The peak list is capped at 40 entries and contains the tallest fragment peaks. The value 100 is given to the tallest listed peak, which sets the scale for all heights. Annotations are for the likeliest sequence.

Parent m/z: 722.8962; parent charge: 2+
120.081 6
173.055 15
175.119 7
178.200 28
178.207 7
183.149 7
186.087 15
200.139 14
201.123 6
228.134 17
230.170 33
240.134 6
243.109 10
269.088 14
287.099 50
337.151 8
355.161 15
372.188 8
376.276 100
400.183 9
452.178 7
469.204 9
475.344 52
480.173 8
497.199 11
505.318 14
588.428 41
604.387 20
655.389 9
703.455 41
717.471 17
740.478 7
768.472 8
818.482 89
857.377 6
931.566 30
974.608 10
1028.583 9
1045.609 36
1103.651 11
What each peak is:
173.06 → b2
200.14 → NI-CO internal
228.13 → NI internal
230.17 → intact tag
269.09 → b3-H2O
287.10 → b3
372.19 → a4
376.28 → y1
400.18 → b4
475.34 → y2
497.20 → b5-NH3
588.43 → y3
703.46 → y4
818.48 → y5
931.57 → y6
1028.58 → y7-NH3
1045.61 → y7
Best candidate: DGNINIDDLVK(tmt) - 99%
Elemental formula: C59[13C]4H106N15[15N]O22 | Mass error: +0.4 ppm | Share of listed intensity explained: 70% | Cleavages seen: 9 of 10 | Measured neutral mass: 1443.778 Da

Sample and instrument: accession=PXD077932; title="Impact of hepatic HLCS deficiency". Species: Mus musculus. Conditions of this sample: run type: fraction series; material: liver; genotype: Hlcs floxed; time: 24 h fasted; tmt mix: eGFP-injected control and iCre-injected Hlcs liver knockout; fraction: 21. The digesting enzyme was trypsin. The instrument was Orbitrap Fusion Lumos, and the fragmentation method was HCD.